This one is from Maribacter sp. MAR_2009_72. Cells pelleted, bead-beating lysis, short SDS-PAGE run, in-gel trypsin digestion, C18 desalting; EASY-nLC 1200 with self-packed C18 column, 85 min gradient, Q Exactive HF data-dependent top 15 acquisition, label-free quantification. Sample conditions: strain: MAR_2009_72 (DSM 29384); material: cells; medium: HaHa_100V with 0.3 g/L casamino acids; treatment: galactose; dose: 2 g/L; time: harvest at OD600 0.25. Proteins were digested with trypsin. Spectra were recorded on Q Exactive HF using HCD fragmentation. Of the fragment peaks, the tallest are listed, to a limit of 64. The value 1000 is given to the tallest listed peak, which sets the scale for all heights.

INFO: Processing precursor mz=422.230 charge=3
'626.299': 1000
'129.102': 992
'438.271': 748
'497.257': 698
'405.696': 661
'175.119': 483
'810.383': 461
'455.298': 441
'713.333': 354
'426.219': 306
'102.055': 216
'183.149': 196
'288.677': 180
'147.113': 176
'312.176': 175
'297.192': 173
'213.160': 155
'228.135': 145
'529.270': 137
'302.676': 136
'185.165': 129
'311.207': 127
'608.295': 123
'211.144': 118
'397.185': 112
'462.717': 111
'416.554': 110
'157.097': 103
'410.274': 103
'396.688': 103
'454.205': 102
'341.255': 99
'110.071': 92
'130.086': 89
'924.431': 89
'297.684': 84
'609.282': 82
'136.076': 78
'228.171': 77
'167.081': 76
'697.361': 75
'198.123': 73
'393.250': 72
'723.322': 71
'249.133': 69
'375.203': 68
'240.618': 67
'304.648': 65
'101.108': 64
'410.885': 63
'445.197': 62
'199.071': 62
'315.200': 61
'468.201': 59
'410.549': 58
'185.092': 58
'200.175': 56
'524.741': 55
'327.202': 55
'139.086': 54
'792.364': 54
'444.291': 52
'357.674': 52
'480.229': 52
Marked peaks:
* 101.108 = a1
* 102.055 = imm E
* 110.071 = imm H
* 157.097 = int(PS-CO)
* 167.081 = int(PS-H2O)
* 175.119 = y1
* 185.092 = int(PS)
* 185.165 = int(VI-CO)
* 200.175 = a2
* 211.144 = b2-NH3
* 213.160 = int(VI)
* 228.135 = int(IN)
* 228.171 = b2
* 240.618 = y4-NH3++
* 249.133 = y4++
* 304.648 = y5-H2O++
* 312.176 = y2
* 327.202 = int(VIN)
* 341.255 = b3
* 396.688 = y7-H2O++
* 397.185 = y7-NH3++
* 405.696 = y7++
* 416.554 = prec-NH3+++
* 426.219 = y3
* 438.271 = b4-NH3
* 454.205 = y8-NH3++
* 455.298 = b4
* 462.717 = y8++
* 480.229 = y4-NH3
* 497.257 = y4
* 608.295 = y5-H2O
* 626.299 = y5
* 713.333 = y6
* 810.383 = y7
* 924.431 = y8
Top candidate: KVINPSEANHR (0.99)
Mods: none; Matched intensity: 69%; Backbone bonds with an ion: 9 of 10; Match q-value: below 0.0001